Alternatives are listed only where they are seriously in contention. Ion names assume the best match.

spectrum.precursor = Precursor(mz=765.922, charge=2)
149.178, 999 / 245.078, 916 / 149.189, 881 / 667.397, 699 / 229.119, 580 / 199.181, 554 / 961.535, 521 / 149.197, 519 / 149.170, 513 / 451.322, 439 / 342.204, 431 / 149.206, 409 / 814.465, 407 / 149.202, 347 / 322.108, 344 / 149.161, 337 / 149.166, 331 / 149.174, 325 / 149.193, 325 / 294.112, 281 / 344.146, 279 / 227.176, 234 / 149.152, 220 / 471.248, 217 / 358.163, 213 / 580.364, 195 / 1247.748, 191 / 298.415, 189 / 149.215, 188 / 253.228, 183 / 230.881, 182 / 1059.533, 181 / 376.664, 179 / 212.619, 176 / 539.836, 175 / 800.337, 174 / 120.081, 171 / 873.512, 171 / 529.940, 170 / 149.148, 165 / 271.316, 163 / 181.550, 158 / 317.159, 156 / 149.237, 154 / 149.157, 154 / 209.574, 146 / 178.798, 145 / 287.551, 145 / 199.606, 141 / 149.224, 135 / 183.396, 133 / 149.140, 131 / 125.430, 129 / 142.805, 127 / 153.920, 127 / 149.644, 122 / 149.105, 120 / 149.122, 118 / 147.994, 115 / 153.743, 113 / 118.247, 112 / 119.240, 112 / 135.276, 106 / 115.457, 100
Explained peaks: 667.397 -> y3, 199.181 -> a2, 961.535 -> y5, 451.322 -> y1, 342.204 -> b3, 814.465 -> y4, 344.146 -> int DEV, 227.176 -> b2, 471.248 -> b4, 358.163 -> int LDE, 580.364 -> y2, 120.081 -> immonium F
Proposed peptide: LLDEVFFSEK[+304.2071]
Estimated confidence: 99%
Modifications: a TMTpro tag on K10 | Molecular formula: C66[13C]7H112N12[15N]2O21 | Monoisotopic mass: 1529.8302 Da | Explained intensity: 25% | Cleavages seen: 8 of 9 | Species: Mus musculus | Neutral mass: 1529.829 Da | Stretches of unproven order: none

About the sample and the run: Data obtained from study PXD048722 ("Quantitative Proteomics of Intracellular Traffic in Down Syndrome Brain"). Sample origin: Mus musculus. Proteolysis was carried out with trypsin. Mass spectrometer used: Orbitrap Fusion.